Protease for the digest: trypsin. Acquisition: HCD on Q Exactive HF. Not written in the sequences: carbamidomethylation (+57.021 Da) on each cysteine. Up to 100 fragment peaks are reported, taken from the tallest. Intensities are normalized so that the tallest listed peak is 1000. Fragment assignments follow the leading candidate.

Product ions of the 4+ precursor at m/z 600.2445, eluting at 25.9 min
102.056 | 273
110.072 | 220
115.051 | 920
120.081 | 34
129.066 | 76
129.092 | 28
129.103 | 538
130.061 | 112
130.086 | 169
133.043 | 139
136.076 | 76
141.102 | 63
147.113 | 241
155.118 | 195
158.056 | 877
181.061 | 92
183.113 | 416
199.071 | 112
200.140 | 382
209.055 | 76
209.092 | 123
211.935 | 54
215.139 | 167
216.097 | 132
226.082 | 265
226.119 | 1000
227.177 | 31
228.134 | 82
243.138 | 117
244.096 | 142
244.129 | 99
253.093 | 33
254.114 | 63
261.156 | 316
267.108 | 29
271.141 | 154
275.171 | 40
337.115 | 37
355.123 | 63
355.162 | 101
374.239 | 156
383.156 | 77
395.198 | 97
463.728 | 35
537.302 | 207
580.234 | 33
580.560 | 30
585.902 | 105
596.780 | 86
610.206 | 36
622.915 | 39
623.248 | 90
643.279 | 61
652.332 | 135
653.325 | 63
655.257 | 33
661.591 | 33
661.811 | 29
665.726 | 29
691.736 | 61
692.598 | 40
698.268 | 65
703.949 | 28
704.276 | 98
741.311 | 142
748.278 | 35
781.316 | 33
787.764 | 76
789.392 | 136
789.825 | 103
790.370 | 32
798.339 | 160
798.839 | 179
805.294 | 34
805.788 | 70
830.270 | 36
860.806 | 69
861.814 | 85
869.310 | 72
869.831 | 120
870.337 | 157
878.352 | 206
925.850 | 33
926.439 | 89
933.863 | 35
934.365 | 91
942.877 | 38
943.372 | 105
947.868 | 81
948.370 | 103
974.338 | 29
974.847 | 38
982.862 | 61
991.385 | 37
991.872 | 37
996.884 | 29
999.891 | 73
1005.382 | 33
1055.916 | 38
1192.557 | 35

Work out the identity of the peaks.
immonium E 102.06
immonium H 110.07
y1-H2O 129.10
a1 130.06
y1-NH3 130.09
immonium C(cam) 133.04
immonium Y 136.08
y1 147.11
b1 158.06
y2-NH3 244.13
b2-NH3 254.11
y2 261.16
b2 271.14
y3 374.24
b3-NH3 383.16
y6^2 395.20
y7^2 463.73
y4 537.30
y13^3 585.90
y9^2 596.78
y5 652.33
y11^2 741.31
y6 789.39
y12-NH3^2 789.83
y12^2 798.34
y12^2 13C 798.84
b12^2 805.29
y13-NH3^2 869.83
y13-NH3^2 13C 870.34
y13^2 878.35
y7 926.44
y14-H2O^2 933.86
y14-NH3^2 934.37
y14^2 942.88
y15-NH3^2 991.39
y15^2 999.89
y16-NH3^2 1055.92
y9 1192.56

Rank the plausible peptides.
[Carbamyl]-NIENECNCEHEHHDYLNK - good, 85%

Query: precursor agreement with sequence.
The m/z should be 600.2447 in theory, so the error is -0.4 ppm.